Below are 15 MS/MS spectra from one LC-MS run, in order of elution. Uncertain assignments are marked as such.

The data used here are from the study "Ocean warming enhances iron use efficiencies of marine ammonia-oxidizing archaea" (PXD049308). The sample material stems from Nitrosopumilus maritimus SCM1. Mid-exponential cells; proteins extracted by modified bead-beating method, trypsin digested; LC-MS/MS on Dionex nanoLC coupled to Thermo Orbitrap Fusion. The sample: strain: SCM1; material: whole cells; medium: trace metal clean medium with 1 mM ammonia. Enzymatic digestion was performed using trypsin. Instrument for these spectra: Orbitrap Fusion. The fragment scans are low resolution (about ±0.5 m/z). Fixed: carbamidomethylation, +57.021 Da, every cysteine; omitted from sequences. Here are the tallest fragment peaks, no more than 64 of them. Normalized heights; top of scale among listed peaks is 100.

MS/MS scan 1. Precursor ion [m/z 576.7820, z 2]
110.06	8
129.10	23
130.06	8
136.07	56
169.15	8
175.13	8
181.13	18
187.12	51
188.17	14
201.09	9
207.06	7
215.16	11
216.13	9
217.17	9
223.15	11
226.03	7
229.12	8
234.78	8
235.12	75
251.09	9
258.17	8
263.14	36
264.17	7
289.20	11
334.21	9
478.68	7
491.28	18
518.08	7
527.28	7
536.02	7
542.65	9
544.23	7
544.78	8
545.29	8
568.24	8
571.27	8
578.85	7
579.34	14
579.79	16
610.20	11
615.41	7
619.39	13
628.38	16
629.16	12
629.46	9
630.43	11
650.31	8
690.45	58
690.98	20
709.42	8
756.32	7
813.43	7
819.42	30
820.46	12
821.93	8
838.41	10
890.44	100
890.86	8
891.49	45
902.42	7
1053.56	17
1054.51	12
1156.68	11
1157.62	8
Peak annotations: {"y4": 491.28, "y5": 619.39, "y6": 690.45, "y7": 819.42, "y8": 890.44, "y9": 1053.56, "y9²⁺": 527.28, "b2": 263.14, "b3": 334.21, "y1-H2O": 129.10, "y2-H2O": 258.17, "a2": 235.12, "Imm-Y": 136.07, "y7 M+1": 820.46, "y9 M+1": 1054.51}
Suggested sequence: VYAEAQSQEK
Est. probability: 0.99
Alternatives: nothing close
Molecular formula: C49H77N13O19
Species: Nitrosopumilus maritimus
Order not fixed by the main ion series: S7-K10

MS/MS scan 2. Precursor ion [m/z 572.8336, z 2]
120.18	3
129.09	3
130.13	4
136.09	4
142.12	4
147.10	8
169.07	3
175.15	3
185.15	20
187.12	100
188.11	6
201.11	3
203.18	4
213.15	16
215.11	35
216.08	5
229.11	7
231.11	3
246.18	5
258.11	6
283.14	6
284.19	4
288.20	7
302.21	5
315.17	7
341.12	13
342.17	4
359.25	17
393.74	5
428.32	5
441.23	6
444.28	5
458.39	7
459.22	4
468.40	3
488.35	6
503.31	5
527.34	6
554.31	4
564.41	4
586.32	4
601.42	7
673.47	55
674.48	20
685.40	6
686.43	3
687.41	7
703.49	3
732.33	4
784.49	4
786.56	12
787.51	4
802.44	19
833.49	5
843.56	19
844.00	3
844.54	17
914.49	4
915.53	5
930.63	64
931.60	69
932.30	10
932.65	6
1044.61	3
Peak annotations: {"y1": 147.10, "y2": 246.18, "y4": 458.39, "y6": 673.47, "y7": 786.56, "y8": 843.56, "y9": 930.63, "b2": 215.11, "b3": 302.21, "b7": 687.41, "y1-H2O": 129.09, "y1-NH3": 130.13, "y2-NH3": 229.11, "b4-H2O": 341.12, "a2": 187.12, "a5": 444.28, "b4 or y3": 359.25, "y6 M+1": 674.48, "y7 M+1": 787.51}
Suggested sequence: DVSGISQVIVK
Est. probability: 0.99
Alternatives: nothing close
Molecular formula: C50H89N13O17
Species: Nitrosopumilus maritimus
Order not fixed by the main ion series: D1-V2, S6-Q7, V8-I9

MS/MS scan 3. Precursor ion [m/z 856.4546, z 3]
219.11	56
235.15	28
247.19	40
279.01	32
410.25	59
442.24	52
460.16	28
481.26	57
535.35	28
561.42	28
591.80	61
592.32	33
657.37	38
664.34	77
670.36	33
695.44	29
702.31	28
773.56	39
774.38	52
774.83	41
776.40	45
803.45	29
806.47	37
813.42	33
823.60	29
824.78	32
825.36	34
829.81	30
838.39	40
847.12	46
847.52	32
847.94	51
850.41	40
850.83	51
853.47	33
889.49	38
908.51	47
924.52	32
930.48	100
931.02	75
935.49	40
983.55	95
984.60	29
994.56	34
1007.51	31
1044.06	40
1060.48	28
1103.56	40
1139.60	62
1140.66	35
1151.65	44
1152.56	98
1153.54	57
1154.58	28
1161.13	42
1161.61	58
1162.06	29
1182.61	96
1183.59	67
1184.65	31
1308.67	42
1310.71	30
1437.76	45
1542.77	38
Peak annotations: {"y6": 664.34, "y11": 1182.61, "y16²⁺": 813.42, "y18²⁺": 930.48, "y19²⁺": 994.56, "y20²⁺": 1044.06, "y22²⁺": 1161.13, "y23³⁺": 823.60, "b2": 247.19, "b3": 410.25, "b4": 481.26, "a2": 219.11, "precursor-H2O³⁺": 850.83, "y11 M+1": 1183.59}
Suggested sequence: VFYAVKPHIGTTAPGVHQPDFTGK
Est. probability: 0.90
Alternatives: nothing close
Molecular formula: C120H179N31O32
Species: Nitrosopumilus maritimus
Order not fixed by the main ion series: P7-H8, I9-A13, P14-Q18, P19-K24

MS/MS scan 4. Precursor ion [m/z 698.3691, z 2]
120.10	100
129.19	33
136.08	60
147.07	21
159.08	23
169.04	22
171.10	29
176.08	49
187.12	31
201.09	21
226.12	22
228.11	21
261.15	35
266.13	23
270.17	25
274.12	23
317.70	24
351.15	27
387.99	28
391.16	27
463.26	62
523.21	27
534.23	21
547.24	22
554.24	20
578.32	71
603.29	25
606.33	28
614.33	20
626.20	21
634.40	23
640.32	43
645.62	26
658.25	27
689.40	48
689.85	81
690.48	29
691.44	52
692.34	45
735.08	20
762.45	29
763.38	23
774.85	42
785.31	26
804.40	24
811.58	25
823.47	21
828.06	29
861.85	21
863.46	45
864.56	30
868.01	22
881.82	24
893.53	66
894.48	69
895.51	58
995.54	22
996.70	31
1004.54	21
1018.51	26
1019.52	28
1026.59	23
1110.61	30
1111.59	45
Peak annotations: {"y7": 893.53, "y10²⁺": 634.40, "b2": 226.12, "y2-H2O": 270.17, "precursor-H2O²⁺": 689.40, "Imm-F": 120.10, "Imm-Y": 136.08}
Suggested sequence: KPNYTFVEELR
Est. probability: 0.90
Alternatives: nothing close
Molecular formula: C64H98N16O19
Species: Nitrosopumilus maritimus
Order not fixed by the main ion series: N3-Y4, T5-R11

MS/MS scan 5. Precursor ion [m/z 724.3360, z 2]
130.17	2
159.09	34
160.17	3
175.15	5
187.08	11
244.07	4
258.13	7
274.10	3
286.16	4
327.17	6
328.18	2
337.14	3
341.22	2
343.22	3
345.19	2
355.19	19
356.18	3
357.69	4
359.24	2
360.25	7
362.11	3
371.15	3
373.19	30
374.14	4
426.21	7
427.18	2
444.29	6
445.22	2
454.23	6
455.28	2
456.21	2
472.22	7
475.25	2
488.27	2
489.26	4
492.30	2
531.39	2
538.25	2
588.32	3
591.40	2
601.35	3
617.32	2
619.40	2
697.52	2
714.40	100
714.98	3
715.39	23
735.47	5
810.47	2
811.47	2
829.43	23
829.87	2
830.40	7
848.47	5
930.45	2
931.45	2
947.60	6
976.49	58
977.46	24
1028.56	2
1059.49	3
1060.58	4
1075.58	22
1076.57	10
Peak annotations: {"y1": 175.15, "y3": 360.25, "y4": 489.26, "y5": 617.32, "y6": 714.40, "y6²⁺": 357.69, "y7": 829.43, "y8": 976.49, "y9": 1075.58, "b2": 187.08, "b3": 373.19, "b5": 619.40, "y2-NH3": 286.16, "y3-NH3": 343.22, "b3-H2O": 355.19, "b4-H2O": 454.23, "b5-H2O": 601.35, "a3": 345.19, "a4": 444.29, "a8": 931.45, "b3 M+1": 374.14, "y8 M+1": 977.46, "y9 M+1": 1076.57}
Suggested sequence: EGWVFDPQEGQR
Est. probability: 0.99
Alternatives: nothing close
Molecular formula: C64H90N18O21
Species: Nitrosopumilus maritimus
Order not fixed by the main ion series: E1-G2, G10-Q11

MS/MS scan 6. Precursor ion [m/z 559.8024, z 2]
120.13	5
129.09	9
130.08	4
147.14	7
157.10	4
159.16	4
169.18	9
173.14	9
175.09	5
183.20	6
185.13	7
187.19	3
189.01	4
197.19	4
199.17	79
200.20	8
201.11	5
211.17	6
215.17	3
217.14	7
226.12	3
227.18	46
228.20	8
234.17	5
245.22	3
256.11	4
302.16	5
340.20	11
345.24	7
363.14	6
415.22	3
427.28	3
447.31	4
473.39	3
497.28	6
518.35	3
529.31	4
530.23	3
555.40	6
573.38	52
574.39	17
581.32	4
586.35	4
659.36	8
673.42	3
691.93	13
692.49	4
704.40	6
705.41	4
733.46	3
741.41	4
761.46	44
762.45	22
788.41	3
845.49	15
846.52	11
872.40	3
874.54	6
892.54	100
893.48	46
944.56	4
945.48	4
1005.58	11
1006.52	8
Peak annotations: {"y1": 147.14, "y2": 234.17, "y3": 363.14, "y5": 573.38, "y6": 704.40, "y7": 761.46, "y8": 892.54, "y9": 1005.58, "b2": 227.18, "b4": 415.22, "y1-H2O": 129.09, "y2-NH3": 217.14, "y3-H2O": 345.24, "y5-H2O": 555.40, "y8-H2O": 874.54, "b3-H2O": 340.20, "a2": 199.17, "a5": 518.35, "a9": 944.56, "y5 M+1": 574.39, "y7 M+1": 762.45, "y8 M+1": 893.48, "y9 M+1": 1006.52}
Suggested sequence: LLMGMPIESK
Est. probability: 0.99
Alternatives: nothing close
Molecular formula: C49H87N11O14S2
Species: Nitrosopumilus maritimus
Order not fixed by the main ion series: P6-I7

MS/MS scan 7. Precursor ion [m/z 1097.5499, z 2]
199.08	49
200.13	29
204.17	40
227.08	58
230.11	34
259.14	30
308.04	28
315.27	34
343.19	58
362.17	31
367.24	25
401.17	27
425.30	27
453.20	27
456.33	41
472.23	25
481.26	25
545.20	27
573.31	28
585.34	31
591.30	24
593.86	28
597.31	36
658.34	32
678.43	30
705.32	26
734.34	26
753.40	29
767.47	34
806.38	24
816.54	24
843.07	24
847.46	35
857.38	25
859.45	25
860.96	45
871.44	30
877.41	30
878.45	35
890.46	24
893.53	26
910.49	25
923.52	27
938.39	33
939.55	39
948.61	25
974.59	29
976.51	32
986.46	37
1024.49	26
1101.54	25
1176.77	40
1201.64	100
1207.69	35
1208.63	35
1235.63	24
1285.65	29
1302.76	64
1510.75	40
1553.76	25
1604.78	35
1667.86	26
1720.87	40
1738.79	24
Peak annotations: {"y2": 204.17, "y3": 367.24, "y5": 597.31, "y7": 767.47, "y14": 1553.76, "y15": 1667.86, "y16": 1738.79, "b3": 230.11, "b4": 343.19, "b5": 456.33, "y8-H2O": 878.45, "b10-H2O": 910.49, "a4": 315.27}
Suggested sequence: TGAIIANGTEEQIEGLTEYGK
Est. probability: 0.90
Alternatives: nothing close
Molecular formula: C94H152N24O36
Species: Nitrosopumilus maritimus
Order not fixed by the main ion series: T1-A3, G8-E14, G15-L16, T17-E18, G20-K21

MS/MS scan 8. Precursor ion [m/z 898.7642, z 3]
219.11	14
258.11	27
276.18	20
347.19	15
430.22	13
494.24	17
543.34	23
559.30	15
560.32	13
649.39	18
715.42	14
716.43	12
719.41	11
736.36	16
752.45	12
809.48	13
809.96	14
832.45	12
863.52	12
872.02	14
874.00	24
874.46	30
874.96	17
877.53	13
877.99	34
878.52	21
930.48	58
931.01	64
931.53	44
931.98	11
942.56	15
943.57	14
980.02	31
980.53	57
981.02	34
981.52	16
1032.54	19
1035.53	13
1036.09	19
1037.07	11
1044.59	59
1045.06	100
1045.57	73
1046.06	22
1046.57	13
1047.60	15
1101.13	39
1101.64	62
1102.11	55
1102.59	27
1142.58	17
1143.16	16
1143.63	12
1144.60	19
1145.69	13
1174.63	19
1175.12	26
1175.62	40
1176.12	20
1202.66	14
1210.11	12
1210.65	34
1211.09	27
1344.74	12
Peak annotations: {"y5": 559.30, "y6": 715.42, "y8": 942.56, "y10": 1144.60, "y12": 1344.74, "y15²⁺": 809.48, "y16²⁺": 874.00, "y17²⁺": 930.48, "y18²⁺": 980.02, "y19²⁺": 1044.59, "y20²⁺": 1101.13, "y22²⁺": 1210.11, "b3": 276.18, "b4": 347.19, "b5": 494.24, "b7": 736.36, "b14²⁺": 719.41, "b3-H2O": 258.11, "y21²⁺ or b11-H2O": 1174.63, "y10 M+1": 1145.69}
Suggested sequence: GSMAM(ox)IEVLEDASSLSDVQRPSNNK
Est. probability: 0.99
Alternatives: nothing close
Molecular formula: C109H184N32O43S2
Species: Nitrosopumilus maritimus
Order not fixed by the main ion series: G1-M3, D11-S13, S16-D17, V18-Q19, P21-K25

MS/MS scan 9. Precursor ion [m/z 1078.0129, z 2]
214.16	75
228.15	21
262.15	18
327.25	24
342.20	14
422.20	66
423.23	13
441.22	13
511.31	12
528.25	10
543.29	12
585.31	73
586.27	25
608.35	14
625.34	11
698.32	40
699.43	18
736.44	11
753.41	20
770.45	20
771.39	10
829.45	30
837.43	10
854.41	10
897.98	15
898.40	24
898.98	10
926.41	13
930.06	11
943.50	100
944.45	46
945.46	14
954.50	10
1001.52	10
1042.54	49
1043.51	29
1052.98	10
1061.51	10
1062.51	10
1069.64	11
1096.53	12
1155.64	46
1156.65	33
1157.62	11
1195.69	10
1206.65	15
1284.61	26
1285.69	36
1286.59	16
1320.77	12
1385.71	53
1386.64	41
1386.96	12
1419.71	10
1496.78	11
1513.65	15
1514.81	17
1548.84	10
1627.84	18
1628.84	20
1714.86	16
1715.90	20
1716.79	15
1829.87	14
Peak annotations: {"y2": 262.15, "y3": 422.20, "y4": 585.31, "y5": 698.32, "y6": 829.45, "y7": 943.50, "y8": 1042.54, "y9": 1155.64, "y10": 1284.61, "y11": 1385.71, "y12": 1513.65, "y13": 1627.84, "y14": 1714.86, "b2": 214.16, "b3": 327.25, "b4": 441.22, "b5": 528.25, "b7": 770.45, "y7-NH3": 926.41, "y12-NH3": 1496.78, "b5-NH3": 511.31, "b6-NH3": 625.34, "b7-NH3": 753.41, "b8-NH3": 854.41, "b10-NH3": 1096.53, "b11-NH3": 1195.69, "b15-H2O": 1715.90, "y4 M+1": 586.27, "y5 M+1": 699.43, "b7 M+1": 771.39, "y7 M+1": 944.45, "y8 M+1": 1043.51, "y9 M+1": 1156.65, "y11 M+1": 1386.64, "y12 M+1": 1514.81, "y13 M+1": 1628.84, "b15-H2O M+1": 1716.79}
Suggested sequence: VNLNSNQTELVNMLYCDK
Est. probability: 0.99
Alternatives: nothing close
Molecular formula: C90H147N25O32S2
Species: Nitrosopumilus maritimus
Order not fixed by the main ion series: V1-N2, D17-K18

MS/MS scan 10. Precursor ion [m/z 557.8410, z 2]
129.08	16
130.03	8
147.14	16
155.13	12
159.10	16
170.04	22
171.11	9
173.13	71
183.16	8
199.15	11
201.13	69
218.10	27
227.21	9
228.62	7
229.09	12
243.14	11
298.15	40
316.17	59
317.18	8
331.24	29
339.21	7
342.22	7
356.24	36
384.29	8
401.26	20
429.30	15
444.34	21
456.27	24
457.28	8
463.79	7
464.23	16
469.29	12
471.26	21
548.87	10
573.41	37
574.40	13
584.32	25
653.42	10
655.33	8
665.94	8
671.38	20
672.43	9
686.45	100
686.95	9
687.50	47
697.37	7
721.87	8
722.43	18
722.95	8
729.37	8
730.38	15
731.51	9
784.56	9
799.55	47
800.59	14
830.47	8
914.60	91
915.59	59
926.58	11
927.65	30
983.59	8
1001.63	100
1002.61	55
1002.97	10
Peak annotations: {"y1": 147.14, "y2": 218.10, "y3": 331.24, "y4": 444.34, "y5": 573.41, "y6": 686.45, "y7": 799.55, "y8": 914.60, "y9": 1001.63, "b2": 201.13, "b3": 316.17, "b4": 429.30, "b6": 671.38, "b7": 784.56, "y1-H2O": 129.08, "y9-H2O": 983.59, "b2-H2O": 183.16, "b3-H2O": 298.15, "b6-H2O": 653.42, "a2": 173.13, "a4": 401.26, "precursor-H2O²⁺": 548.87, "y5 M+1": 574.40, "b6 M+1": 672.43, "y7 M+1": 800.59, "y8 M+1": 915.59, "y9 M+1": 1002.61}
Suggested sequence: LSDILEIIAK
Est. probability: 0.99
Alternatives: nothing close
Molecular formula: C51H91N11O16
Species: Nitrosopumilus maritimus
Order not fixed by the main ion series: none

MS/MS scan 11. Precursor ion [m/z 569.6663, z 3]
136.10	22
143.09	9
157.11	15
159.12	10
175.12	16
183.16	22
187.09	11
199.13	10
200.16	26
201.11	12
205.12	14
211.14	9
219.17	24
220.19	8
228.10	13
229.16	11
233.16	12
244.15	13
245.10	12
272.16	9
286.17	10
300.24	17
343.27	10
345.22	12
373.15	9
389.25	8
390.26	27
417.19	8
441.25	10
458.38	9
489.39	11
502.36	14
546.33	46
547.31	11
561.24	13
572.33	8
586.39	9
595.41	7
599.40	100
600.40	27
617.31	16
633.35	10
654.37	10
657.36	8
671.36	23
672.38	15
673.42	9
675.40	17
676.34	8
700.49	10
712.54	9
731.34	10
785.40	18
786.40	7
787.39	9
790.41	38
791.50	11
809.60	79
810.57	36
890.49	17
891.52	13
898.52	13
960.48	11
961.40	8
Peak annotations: {"y1": 175.12, "y3": 389.25, "y4": 502.36, "y5": 599.40, "y5²⁺": 300.24, "y6": 712.54, "y7": 809.60, "b2": 228.10, "b4": 458.38, "b5": 572.33, "b6": 671.36, "b7": 785.40, "b8": 898.52, "y1-H2O": 157.11, "b2-NH3": 211.14, "b6-NH3": 654.37, "b9-H2O²⁺": 489.39, "a2": 200.16, "y5 M+1": 600.40, "b7 M+1": 786.40, "y7 M+1": 810.57}
Suggested sequence: NITENVNLPIPLLTR
Est. probability: 0.99
Alternatives: nothing close
Molecular formula: C76H131N21O23
Species: Nitrosopumilus maritimus
Order not fixed by the main ion series: N1-I2, T3-E4, L13-T14

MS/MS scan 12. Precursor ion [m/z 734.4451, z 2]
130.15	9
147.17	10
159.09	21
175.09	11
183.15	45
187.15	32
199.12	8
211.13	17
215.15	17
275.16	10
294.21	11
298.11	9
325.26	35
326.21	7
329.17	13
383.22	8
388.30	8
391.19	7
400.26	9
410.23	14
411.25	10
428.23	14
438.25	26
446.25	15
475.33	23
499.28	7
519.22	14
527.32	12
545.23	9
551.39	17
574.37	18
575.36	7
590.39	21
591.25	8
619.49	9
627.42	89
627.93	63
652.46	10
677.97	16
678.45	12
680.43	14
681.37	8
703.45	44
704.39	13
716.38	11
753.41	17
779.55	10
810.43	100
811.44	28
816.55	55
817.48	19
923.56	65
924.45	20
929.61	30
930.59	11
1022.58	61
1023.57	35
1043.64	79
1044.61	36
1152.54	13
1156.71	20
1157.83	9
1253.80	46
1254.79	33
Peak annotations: {"y1": 147.17, "y2": 275.16, "y3": 388.30, "y4": 475.33, "y5": 574.37, "y6": 703.45, "y7": 816.55, "y8": 929.61, "y9": 1043.64, "y10": 1156.71, "y11": 1253.80, "y11²⁺": 627.42, "y12²⁺": 677.97, "b2": 215.15, "b6": 652.46, "y1-NH3": 130.15, "b3-H2O": 294.21, "a2": 187.15, "y5 M+1": 575.36, "y6 M+1": 704.39, "y7 M+1": 817.48, "y8 M+1": 930.59, "y9 M+1": 1044.61, "y10 M+1": 1157.83, "y11 M+1": 1254.79}
Suggested sequence: ITPINLIEVSIQK
Est. probability: 0.99
Alternatives: nothing close
Molecular formula: C67H118N16O20
Species: Nitrosopumilus maritimus
Order not fixed by the main ion series: none

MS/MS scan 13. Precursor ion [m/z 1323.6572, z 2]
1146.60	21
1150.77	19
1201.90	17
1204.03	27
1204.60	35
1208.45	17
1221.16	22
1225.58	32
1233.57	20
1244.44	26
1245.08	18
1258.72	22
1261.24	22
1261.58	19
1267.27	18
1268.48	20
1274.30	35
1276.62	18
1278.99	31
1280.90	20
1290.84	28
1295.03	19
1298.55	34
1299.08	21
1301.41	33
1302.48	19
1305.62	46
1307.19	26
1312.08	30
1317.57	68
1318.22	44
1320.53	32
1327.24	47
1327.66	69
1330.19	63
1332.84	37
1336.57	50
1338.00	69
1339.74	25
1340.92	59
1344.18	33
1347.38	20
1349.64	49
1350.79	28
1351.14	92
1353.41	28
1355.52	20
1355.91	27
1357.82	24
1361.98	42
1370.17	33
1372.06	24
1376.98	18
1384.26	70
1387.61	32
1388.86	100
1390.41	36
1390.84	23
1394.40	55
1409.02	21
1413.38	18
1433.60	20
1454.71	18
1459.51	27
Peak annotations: {"y12": 1233.57, "y13": 1320.53}
Suggested sequence: SPTVEDIQDIVESTLIDSGNSDIAK
Est. probability: 0.50
Alternatives: PSTVEDIQDIVESTLIDSGNSDIAK (0.10); something unlisted (0.40)

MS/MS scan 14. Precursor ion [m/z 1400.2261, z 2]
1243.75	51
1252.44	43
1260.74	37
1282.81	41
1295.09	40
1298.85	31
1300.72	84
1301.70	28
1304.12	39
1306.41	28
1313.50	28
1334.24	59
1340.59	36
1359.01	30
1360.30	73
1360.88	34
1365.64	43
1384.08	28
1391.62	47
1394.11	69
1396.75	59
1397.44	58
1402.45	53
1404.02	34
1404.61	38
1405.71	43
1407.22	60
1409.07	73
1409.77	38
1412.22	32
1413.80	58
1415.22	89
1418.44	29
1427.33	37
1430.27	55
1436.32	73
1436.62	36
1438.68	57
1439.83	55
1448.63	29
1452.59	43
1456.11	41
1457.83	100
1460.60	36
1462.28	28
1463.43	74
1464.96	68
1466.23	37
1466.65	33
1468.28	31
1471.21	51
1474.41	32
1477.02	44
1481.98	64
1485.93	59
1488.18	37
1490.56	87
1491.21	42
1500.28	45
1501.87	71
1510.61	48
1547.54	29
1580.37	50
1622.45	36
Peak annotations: {"y10": 1243.75, "y11": 1300.72, "y12": 1413.80, "precursor-H2O²⁺": 1391.62, "y11 M+1": 1301.70}
Suggested sequence: ADIIGAIFGQTEGLLGPEMNLNELQR
Est. probability: 0.60
Alternatives: something unlisted (0.40)

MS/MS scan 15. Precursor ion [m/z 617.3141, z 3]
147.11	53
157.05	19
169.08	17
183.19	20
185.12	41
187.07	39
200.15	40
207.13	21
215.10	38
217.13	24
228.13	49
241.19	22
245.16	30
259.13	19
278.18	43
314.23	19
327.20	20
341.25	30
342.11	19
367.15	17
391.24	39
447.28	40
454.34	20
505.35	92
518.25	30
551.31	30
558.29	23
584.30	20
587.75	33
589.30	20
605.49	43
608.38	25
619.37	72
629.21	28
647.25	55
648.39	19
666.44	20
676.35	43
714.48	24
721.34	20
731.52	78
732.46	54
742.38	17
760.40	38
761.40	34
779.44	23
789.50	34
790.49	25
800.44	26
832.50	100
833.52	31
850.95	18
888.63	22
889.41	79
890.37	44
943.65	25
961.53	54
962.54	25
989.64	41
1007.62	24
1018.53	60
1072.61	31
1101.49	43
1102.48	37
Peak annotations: {"y1": 147.11, "y2": 278.18, "y3": 391.24, "y4": 505.35, "y6": 731.52, "y7": 832.50, "y8": 961.53, "b2": 169.08, "b5": 518.25, "b6": 647.25, "b7": 760.40, "b8": 889.41, "b9": 1018.53, "y6-NH3": 714.48, "b6-H2O": 629.21, "b7-H2O": 742.38, "b10-H2O²⁺": 551.31, "b13-H2O²⁺": 721.34, "a3": 228.13, "b6 M+1": 648.39, "y7 M+1": 833.52, "b8 M+1": 890.37, "y8 M+1": 962.54}
Suggested sequence: APSFDELEETLLNLMK
Est. probability: 0.99
Alternatives: nothing close
Molecular formula: C82H132N18O28S
Species: Nitrosopumilus maritimus
Order not fixed by the main ion series: A1-P2, S3-D5